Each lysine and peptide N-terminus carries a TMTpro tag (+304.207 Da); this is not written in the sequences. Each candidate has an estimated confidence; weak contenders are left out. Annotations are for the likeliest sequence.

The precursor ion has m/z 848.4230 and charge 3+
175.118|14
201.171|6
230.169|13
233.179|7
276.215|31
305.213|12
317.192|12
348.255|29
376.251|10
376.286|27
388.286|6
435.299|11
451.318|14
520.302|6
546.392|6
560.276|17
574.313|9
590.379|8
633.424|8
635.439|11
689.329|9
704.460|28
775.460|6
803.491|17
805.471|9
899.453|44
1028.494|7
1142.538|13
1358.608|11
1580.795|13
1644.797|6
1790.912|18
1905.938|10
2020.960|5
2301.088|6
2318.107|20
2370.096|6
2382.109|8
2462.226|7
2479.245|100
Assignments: y1 = 175.118 | tag ion = 305.213 | y3 = 317.192 | a1 = 348.255 | b1 = 376.251 | y5 = 560.276 | b3-CH4SO = 574.313 | y8 = 899.453 | y9 = 1028.494 | y10 = 1142.538 | y12 = 1358.608 | b9-CH4SO = 1580.795 | b9 = 1644.797 | y13 = 1790.912 | y14 = 1905.938 | y15 = 2020.960
Peptide: AM(+15.99)DDKSENEPIENEAAR, 0.99
Chemical formula: C92[13C]14H173N25[15N]4O40S; Monoisotopic mass: 2542.2466 Da; Precursor error: +0.2 ppm; Matched intensity: 38%; Bond coverage: 11 of 16; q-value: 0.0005; Protein: Succinate--CoA ligase [GDP-forming] subunit beta, mitochondrial (Suclg2, Q9Z2I8); Order taken from the database: S6-E7, P10-E12, N13-E14

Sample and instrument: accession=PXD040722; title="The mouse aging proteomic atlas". The sample was taken from Mus musculus. Sample details: strain: C57BL/6J; genotype: wild type; mixed in run: ages 6, 15, 24 and 30 months. For digestion, trypsin was used. MS used: Orbitrap Fusion Lumos.